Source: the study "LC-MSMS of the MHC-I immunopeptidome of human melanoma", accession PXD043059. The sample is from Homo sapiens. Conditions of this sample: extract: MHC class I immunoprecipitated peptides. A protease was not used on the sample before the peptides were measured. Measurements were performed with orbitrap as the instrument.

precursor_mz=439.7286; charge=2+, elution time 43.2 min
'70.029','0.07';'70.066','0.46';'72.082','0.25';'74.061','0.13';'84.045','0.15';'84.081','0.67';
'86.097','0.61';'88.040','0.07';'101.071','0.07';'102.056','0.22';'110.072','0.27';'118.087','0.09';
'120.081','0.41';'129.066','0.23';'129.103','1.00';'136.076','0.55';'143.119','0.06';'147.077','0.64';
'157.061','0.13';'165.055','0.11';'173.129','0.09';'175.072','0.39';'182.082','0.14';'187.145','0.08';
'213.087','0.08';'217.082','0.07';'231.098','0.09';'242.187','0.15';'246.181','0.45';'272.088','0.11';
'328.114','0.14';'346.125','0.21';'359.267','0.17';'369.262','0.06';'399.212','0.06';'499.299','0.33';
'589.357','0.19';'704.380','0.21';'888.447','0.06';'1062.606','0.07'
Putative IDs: {"SSDTEIKV": "99%"}
Modifications: none
Calculated mass: 877.4393 Da
Bonds covered: 5 of 7
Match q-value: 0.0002
Precursor neutral mass: 877.443 Da
Order not shown by the fragments: T4-E5
Annotated peaks: y(1) = 118.087 | y(2) = 246.181 | y(3) = 359.267 | y(5) = 589.357 | y(6) = 704.380 | b(2) = 175.072 | b(2)-H2O = 157.061 | b(3)-H2O = 272.088 | a(2) = 147.077 | int DTE-H2O = 328.114 | int DTE = 346.125 | Imm-V = 72.082 | Imm-T = 74.061 | Imm-E-H2O = 84.045 | Imm-K-NH3 = 84.081 | Imm-L/I = 86.097 | Imm-D = 88.040 | Imm-E = 102.056